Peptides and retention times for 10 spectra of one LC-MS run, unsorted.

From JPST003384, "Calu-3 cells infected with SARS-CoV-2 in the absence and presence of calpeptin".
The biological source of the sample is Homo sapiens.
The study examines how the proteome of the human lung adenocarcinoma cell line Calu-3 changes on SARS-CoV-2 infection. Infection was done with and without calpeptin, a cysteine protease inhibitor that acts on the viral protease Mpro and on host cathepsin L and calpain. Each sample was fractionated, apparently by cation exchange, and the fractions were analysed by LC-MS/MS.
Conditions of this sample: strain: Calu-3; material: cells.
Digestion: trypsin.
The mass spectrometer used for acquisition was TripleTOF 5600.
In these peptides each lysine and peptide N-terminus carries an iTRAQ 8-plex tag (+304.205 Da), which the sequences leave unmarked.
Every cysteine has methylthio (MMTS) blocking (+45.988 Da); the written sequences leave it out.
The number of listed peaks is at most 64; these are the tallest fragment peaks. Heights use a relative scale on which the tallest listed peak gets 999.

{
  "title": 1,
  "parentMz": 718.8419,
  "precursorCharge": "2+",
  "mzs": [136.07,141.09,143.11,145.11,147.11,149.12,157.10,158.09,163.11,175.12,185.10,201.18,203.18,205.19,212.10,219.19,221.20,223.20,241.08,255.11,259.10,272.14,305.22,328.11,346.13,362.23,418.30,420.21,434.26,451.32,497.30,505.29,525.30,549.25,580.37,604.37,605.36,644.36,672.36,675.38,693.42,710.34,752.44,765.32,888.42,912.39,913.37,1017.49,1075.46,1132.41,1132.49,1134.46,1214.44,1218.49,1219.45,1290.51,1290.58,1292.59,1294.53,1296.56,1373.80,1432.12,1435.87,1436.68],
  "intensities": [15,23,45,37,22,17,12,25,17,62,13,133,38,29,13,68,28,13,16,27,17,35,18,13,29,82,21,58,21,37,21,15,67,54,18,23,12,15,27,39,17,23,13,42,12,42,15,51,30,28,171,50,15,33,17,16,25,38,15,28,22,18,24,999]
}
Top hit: GYFSEEMNR - almost certain
Ion assignments: y_1 at 175.12, y_3 at 420.21, y_4 at 549.25, y_6 at 765.32, y_7 at 912.39, y_8 at 1075.46, b_1 at 362.23, b_2 at 525.30, b_3 at 672.36, b_6 at 1017.49, y_1-NH3 at 158.09, y_2-NH3 at 272.14, a_2 at 497.30, a_3 at 644.36, prec-NH3++ at 710.34, prec at 1436.68, imm Y at 136.07, tag ion at 305.22
Retention time: 39.4 min

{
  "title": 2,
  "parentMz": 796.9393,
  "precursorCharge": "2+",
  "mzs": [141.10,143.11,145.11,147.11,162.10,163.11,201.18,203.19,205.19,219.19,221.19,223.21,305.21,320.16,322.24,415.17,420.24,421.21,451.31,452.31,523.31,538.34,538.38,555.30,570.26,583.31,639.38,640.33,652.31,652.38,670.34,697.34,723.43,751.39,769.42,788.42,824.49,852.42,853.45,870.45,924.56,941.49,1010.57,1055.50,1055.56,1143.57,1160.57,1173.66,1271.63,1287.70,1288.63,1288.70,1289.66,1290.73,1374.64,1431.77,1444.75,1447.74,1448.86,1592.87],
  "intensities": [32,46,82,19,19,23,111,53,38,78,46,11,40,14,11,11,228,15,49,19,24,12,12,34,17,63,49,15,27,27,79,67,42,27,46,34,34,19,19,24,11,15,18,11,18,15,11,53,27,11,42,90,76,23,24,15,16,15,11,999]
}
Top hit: DYSVTANSK - almost certain
Ion assignments: y_1 at 451.31, y_4 at 723.43, y_5 at 824.49, y_7 at 1010.57, y_8 at 1173.66, b_1 at 420.24, b_2 at 583.31, b_3 at 670.34, b_4 at 769.42, b_5 at 870.45, b_6 at 941.49, b_3-H2O at 652.31, b_4-H2O at 751.39, a_2 at 555.30, prec-NH3++ at 788.42
Retention time: 31.1 min

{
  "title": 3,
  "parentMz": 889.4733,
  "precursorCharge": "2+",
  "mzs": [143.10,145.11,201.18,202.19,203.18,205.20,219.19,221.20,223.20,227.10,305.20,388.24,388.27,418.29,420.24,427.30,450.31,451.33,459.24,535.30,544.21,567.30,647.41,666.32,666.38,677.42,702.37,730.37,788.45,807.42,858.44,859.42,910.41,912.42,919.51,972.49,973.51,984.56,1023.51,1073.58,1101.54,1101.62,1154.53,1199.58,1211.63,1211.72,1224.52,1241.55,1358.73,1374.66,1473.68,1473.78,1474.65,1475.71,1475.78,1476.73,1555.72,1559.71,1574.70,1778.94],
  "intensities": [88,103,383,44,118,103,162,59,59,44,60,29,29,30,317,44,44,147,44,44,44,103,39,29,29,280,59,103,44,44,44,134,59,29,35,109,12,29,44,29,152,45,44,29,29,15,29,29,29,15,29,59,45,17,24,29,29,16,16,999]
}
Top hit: DFYELEPEK - almost certain
Ion assignments: y_3 at 677.42, y_7 at 1211.63, y_8 at 1358.73, b_1 at 420.24, b_2 at 567.30, b_3 at 730.37, b_4 at 859.42, b_5 at 972.49, b_6 at 1101.54, y_4-H2O at 788.45, a_3 at 702.37
Retention time: 45.5 min

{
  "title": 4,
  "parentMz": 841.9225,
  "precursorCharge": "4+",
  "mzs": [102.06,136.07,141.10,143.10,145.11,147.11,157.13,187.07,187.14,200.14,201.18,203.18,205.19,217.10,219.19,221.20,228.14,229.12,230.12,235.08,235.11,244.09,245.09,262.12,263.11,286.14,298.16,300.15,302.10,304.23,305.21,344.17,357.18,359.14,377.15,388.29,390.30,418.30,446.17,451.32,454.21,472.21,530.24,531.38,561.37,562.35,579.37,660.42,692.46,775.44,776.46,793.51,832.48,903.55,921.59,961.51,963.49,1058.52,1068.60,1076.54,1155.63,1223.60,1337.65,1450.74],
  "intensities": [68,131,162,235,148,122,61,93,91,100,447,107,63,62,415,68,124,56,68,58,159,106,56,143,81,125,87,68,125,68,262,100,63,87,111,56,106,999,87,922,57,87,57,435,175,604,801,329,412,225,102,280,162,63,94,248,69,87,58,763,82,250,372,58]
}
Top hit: LLEDGEDFNLGDALDSSNSM[Oxidation]QTIQK - almost certain
Ion assignments: y_1 at 451.32, y_2 at 579.37, y_3 at 692.46, y_4 at 793.51, y_6 at 1068.60, y_7 at 1155.63, b_1 at 418.30, b_2 at 531.38, b_3 at 660.42, b_4 at 775.44, b_5 at 832.48, b_6 at 961.51, b_7 at 1076.54, b_8 at 1223.60, b_9 at 1337.65, b_10 at 1450.74, y_2-NH3 at 562.35, y_5-H2O at 903.55, b_7-H2O at 1058.52, a_1 at 390.30, int. SM[Oxidation] at 235.08, int. GDA at 244.09, int. DAL at 300.15, int. M[Oxidation]QT-H2O at 359.14, int. M[Oxidation]QT at 377.15
Retention time: 58.0 min

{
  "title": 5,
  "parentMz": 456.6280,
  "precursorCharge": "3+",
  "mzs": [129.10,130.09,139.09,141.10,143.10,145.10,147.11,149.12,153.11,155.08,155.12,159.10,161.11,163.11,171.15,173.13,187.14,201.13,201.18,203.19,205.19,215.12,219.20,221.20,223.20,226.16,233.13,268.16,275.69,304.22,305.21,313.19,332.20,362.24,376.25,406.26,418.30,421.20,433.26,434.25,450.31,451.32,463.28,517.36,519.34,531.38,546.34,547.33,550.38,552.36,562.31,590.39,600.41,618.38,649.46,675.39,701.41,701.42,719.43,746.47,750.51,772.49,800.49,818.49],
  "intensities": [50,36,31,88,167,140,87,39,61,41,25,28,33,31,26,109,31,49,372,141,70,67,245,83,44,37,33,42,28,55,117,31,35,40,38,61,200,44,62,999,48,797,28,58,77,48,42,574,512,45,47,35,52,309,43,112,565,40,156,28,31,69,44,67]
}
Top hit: EIATVVK - almost certain
Ion assignments: y_1 at 451.32, y_1++ at 226.16, y_2 at 550.38, y_2++ at 275.69, y_3 at 649.46, y_4 at 750.51, b_1 at 434.25, b_2 at 547.33, b_3 at 618.38, b_4 at 719.43, b_5 at 818.49, b_4-H2O at 701.42, b_5-H2O at 800.49, a_1 at 406.26, a_2 at 519.34, a_3 at 590.39, tag ion at 305.21
Retention time: 38.0 min

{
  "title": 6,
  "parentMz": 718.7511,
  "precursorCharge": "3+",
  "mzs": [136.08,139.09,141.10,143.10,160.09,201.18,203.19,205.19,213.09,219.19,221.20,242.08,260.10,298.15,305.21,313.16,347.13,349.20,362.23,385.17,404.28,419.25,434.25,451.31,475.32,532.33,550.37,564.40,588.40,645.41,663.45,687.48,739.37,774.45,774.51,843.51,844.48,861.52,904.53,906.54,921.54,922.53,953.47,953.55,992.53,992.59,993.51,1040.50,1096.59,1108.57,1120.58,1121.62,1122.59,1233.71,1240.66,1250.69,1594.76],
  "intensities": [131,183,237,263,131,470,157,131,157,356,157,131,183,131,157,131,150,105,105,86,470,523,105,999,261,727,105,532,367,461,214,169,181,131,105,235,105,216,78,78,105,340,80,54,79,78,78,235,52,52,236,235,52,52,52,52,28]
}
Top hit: NLIESMQINGSVLK - almost certain
Ion assignments: y_1 at 451.31, b_1 at 419.25, b_2 at 532.33, b_3 at 645.41, b_4 at 774.45, b_6 at 992.53, b_7 at 1120.58, y_6-NH3 at 904.53
Retention time: 53.7 min

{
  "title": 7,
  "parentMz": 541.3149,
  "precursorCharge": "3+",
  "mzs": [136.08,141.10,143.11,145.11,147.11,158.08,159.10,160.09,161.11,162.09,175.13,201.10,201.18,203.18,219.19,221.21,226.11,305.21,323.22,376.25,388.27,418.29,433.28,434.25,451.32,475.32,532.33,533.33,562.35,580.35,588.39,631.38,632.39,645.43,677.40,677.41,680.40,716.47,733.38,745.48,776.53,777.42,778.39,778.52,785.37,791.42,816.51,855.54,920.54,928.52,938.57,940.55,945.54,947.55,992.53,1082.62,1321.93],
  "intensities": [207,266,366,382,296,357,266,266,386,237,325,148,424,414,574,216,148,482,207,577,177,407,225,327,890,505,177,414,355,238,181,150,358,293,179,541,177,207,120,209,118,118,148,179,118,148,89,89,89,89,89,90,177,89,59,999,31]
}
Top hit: AVLGANDPEK - almost certain
Ion assignments: y_1 at 451.32, y_3 at 677.41, b_1 at 376.25, b_2 at 475.32, b_3 at 588.39, b_4 at 645.43, b_5 at 716.47, b_7 at 945.54, y_2-H2O at 562.35, b_7-NH3 at 928.52, tag ion at 305.21
Retention time: 34.6 min

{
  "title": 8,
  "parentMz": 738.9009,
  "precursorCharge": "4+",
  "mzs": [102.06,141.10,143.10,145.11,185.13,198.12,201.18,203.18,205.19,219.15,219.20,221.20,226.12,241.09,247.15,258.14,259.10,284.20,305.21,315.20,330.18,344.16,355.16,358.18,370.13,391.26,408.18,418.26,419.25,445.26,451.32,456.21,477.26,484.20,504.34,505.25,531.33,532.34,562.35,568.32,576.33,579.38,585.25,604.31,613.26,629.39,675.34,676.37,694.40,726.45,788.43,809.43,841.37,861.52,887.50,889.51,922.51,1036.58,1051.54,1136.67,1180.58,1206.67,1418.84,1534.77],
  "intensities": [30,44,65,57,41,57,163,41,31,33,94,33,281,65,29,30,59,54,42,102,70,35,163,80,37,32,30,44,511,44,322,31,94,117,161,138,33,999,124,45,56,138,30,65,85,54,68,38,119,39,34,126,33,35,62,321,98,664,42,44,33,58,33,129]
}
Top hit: NIPPYFVALVPQEEELDDQK - almost certain
Ion assignments: y_1 at 451.32, y_2 at 579.38, y_3 at 694.40, y_4 at 809.43, y_5 at 922.51, y_6 at 1051.54, y_7 at 1180.58, y_10 at 1534.77, b_1 at 419.25, b_2 at 532.34, b_3 at 629.39, b_4 at 726.45, b_5 at 889.51, b_6 at 1036.58, b_8 at 1206.67, b_10 at 1418.84, y_2-NH3 at 562.35, a_1 at 391.26, a_2 at 504.34, a_5 at 861.52, int. PQ-CO at 198.12, int. FV-CO at 219.15, int. PQ at 226.12, int. FV at 247.15, int. VAL at 284.20, int. PQE at 355.16, int. PPY at 358.18, int. PQEE at 484.20, int. PPYF at 505.25, int. PPYFV at 604.31, tag ion at 305.21
Retention time: 60.9 min

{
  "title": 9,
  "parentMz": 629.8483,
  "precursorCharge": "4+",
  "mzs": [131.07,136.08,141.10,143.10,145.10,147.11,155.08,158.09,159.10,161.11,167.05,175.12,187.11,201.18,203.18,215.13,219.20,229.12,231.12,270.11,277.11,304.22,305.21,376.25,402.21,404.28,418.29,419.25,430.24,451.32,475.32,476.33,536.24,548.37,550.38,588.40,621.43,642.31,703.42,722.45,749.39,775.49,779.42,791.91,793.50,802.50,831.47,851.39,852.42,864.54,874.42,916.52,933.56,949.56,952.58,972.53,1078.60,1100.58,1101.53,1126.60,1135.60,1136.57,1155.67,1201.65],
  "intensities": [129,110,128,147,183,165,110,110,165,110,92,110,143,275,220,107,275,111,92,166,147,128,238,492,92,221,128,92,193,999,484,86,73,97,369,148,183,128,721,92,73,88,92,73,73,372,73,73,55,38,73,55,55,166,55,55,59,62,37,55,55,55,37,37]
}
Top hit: AVLDVFEEGTEASAATAVK - almost certain
Ion assignments: y_1 at 451.32, y_2 at 550.38, y_5 at 793.50, y_6 at 864.54, b_1 at 376.25, b_2 at 475.32, b_3 at 588.40, b_4 at 703.42, b_5 at 802.50, b_6 at 949.56, b_7 at 1078.60, y_5-H2O at 775.49, y_7-H2O at 933.56, int. LD at 229.12, tag ion at 305.21
Retention time: 57.6 min

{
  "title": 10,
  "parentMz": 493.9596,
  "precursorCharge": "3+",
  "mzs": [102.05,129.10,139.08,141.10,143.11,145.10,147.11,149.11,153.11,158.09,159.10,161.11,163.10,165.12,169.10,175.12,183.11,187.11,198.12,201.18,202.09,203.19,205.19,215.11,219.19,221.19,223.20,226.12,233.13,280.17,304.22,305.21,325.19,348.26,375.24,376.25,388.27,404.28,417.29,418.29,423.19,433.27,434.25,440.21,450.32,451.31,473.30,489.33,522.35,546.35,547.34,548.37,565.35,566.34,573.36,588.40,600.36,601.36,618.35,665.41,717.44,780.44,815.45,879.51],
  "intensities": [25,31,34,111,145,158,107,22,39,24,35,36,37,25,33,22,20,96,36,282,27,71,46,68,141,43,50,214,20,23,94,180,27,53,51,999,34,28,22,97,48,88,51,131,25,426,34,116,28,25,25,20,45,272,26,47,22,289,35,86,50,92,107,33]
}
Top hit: APQVDVDK - almost certain
Ion assignments: y_1 at 451.31, y_2 at 566.34, y_3 at 665.41, y_4 at 780.44, y_5 at 879.51, b_1 at 376.25, b_2 at 473.30, b_3 at 601.36, b_5 at 815.45, a_1 at 348.26, a_3 at 573.36, int. PQ-CO at 198.12, int. PQ at 226.12, int. PQVD at 440.21, tag ion at 305.21
Retention time: 33.6 min